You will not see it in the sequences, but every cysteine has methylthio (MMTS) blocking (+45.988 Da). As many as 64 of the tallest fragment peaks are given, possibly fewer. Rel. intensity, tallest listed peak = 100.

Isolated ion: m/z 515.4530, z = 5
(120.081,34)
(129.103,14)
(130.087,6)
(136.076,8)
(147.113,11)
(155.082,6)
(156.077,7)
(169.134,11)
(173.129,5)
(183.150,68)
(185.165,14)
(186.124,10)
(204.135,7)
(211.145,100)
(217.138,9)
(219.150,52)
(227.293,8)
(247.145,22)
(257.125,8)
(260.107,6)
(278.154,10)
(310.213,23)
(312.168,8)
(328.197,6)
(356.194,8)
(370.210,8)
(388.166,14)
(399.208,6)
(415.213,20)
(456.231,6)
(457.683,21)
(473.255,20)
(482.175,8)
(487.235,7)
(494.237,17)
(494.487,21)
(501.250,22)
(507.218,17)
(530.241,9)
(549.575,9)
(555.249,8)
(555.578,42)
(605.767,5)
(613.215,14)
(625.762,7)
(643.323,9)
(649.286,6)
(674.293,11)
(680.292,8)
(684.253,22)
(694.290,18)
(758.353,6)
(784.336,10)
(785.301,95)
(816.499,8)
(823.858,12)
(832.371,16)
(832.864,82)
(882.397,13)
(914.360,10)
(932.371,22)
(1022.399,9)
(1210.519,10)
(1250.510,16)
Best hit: IMGAAGVPLVPGYHGHEQ[+0.9840]DIDHMK (confidence 0.90)
Modifications: deamidation on Q18 | Calculated monoisotopic mass: 2572.2203 Da | Mass error: +3.2 ppm | Share of listed intensity explained: 33% | Cleavages seen: 12 of 23 | Neutral mass: 2572.229 Da | Order not fixed by the main ion series: I1-G6, V7-L9, G12-Y13, G15-Q18
Ion assignments:
(120.081,34) = ?
(129.103,14) = y1-H2O
(130.087,6) = y1-NH3
(136.076,8) = immonium Y
(147.113,11) = y1
(155.082,6) = ?
(156.077,7) = ?
(169.134,11) = ?
(173.129,5) = ?
(183.150,68) = ?
(185.165,14) = ?
(186.124,10) = ?
(204.135,7) = ?
(211.145,100) = ?
(217.138,9) = a2
(219.150,52) = ?
(227.293,8) = ?
(247.145,22) = ?
(257.125,8) = internal GAAG
(260.107,6) = internal MGA
(278.154,10) = y2
(310.213,23) = internal VPL
(312.168,8) = ?
(328.197,6) = ?
(356.194,8) = ?
(370.210,8) = ?
(388.166,14) = ?
(399.208,6) = ?
(415.213,20) = y3
(456.231,6) = ?
(457.683,21) = ?
(473.255,20) = a6
(482.175,8) = ?
(487.235,7) = ?
(494.237,17) = ?
(494.487,21) = ?
(501.250,22) = b6
(507.218,17) = ?
(530.241,9) = y4
(549.575,9) = ?
(555.249,8) = ?
(555.578,42) = y14^3
(605.767,5) = y10^2
(613.215,14) = ?
(625.762,7) = ?
(643.323,9) = y5
(649.286,6) = internal PGYHGH
(674.293,11) = y11^2
(680.292,8) = ?
(684.253,22) = ?
(694.290,18) = ?
(758.353,6) = y6
(784.336,10) = y13^2
(785.301,95) = ?
(816.499,8) = ?
(823.858,12) = y14-H2O^2
(832.371,16) = ?
(832.864,82) = y14^2
(882.397,13) = y15^2
(914.360,10) = ?
(932.371,22) = ?
(1022.399,9) = ?
(1210.519,10) = y10
(1250.510,16) = ?

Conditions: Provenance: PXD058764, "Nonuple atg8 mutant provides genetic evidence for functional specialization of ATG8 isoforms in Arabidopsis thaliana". Source organism: Arabidopsis thaliana. Sample details: strain: Col-0; material: seedlings, 7-day-old; extract: streptavidin pull-down of biotinylated proteins, on-bead trypsin digest. Proteins were subjected to digestion with trypsin. The instrument was Orbitrap Exploris 480, and the fragmentation method was HCD.